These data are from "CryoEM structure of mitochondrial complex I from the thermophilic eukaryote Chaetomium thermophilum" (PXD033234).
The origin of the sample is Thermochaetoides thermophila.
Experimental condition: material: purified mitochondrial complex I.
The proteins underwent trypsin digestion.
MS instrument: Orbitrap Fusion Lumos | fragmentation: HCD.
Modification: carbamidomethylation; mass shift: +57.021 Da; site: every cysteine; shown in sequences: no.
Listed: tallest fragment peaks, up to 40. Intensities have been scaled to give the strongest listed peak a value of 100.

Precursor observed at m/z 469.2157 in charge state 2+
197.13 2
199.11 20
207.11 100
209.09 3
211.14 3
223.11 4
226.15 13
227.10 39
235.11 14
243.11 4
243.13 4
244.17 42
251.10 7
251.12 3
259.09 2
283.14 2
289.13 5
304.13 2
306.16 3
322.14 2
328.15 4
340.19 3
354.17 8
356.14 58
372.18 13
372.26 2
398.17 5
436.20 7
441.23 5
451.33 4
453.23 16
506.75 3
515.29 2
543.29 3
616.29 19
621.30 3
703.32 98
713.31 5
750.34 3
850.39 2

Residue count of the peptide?
7 amino acid residues.

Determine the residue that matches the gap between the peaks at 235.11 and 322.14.
The separation is 87.03, consistent with serine (S) at residue mass 87.03.

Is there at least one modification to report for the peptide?
No, there is none to report.

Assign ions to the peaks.
* 306.16 = y2 +MR
* 453.23 = y3 +F
* 616.29 = y4 +Y
* 703.32 = y5 +S
* 850.39 = y6 +F
* 235.11 = b2 +SF
* 322.14 = b3 +S
* 289.13 = y2-NH3
* 436.20 = y3-NH3
* 304.13 = b3-H2O
* 207.11 = a2
* 223.11 = int(SY-CO)
* 251.10 = int(SY)
* 398.17 = int(FSY)

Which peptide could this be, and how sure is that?
SFSYFMR
Estimated confidence: very strong